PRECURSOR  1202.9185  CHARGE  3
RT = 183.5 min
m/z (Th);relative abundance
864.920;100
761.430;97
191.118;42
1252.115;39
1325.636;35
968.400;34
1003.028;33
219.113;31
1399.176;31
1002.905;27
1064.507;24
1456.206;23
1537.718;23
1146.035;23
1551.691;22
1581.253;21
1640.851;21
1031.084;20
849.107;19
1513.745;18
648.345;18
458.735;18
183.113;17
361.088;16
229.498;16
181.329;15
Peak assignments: 648.35 (y5), 761.43 (y6), 864.92 (y14^2), 1064.51 (y18^2), 1146.04 (y19^2), 1252.12 (y21^2), 1399.18 (y23^2), 1456.21 (y24^2), 1581.25 (y26^2), 219.11 (b2), 191.12 (a2)
Candidate peptides:
- AFINSYNFFVLYANVDGFRYEEADIPFTQR (prob. 90%)
PTMs: none
Formula: C170H236N40O48
Monoisotopic mass: 3605.7256 Da
Precursor error: +2.2 ppm
Explained intensity: 57%
Backbone bonds with an ion: 10 of 29
Protein match: Isoleucine--tRNA ligase (ileS, Q8KFL5)
Measured neutral mass: 3605.734 Da

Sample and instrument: Material from Chlorobaculum tepidum TLS was analysed. The enzyme used for digestion was trypsin. Fragmentation was carried out by HCD.